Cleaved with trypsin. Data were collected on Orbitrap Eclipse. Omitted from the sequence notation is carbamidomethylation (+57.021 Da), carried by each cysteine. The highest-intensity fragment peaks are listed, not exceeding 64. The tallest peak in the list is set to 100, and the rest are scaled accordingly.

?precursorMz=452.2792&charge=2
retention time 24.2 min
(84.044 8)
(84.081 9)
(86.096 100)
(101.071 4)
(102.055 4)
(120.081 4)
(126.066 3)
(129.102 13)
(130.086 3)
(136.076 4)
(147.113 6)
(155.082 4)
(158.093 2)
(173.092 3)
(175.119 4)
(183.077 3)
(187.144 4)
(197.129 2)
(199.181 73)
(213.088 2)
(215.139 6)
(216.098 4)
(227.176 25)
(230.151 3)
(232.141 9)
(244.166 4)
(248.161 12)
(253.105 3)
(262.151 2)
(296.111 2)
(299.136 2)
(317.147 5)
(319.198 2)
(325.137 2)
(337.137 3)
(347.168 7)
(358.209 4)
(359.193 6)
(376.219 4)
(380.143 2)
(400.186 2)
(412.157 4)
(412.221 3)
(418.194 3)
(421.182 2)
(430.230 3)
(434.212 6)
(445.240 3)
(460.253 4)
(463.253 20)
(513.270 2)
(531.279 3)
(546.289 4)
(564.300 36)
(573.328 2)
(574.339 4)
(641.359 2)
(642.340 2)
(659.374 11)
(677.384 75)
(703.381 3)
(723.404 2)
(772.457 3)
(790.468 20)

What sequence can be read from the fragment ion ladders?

Precursor at m/z 452.2792 and 2+, hence neutral mass 902.544 Da.

Series: y; read from: C-terminus; start: water plus a proton (19.018):
y1 147.113: +128.095 = K
y2 248.161: +101.048 = T
y3 376.219: +128.058 = Q
y4 463.253: +87.034 = S
y5 564.300: +101.047 = T
y6 677.384: +113.084 = L/I
y7 790.468: +113.084 = L/I
How far from the last y ion to MH+? 113.08 = L/I

The spectrum is assigned to ILLTSQTK, calculated mass 902.544 Da. Telling L from I takes more than these masses.

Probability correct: 99%
Explained peaks:
  84.044 imm. Q-NH3
  84.081 imm. K-NH3
  86.096 imm. L/I
  101.071 imm. Q
  129.102 y1-H2O+
  130.086 y1-NH3+
  147.113 y1+
  187.144 int. LT-CO
  197.129 int. LT-H2O
  199.181 a2+
  215.139 int. LT
  216.098 int. SQ
  227.176 b2+
  230.151 y2-H2O+
  248.161 y2+
  299.136 int. TSQ-H2O
  317.147 int. TSQ
  358.209 y3-H2O+
  359.193 y3-NH3+
  376.219 y3+
  418.194 int. TSQT
  430.230 int. LTSQ
  445.240 y4-H2O+
  463.253 y4+
  546.289 y5-H2O+
  564.300 y5+
  659.374 y6-H2O+
  677.384 y6+
  772.457 y7-H2O+
  790.468 y7+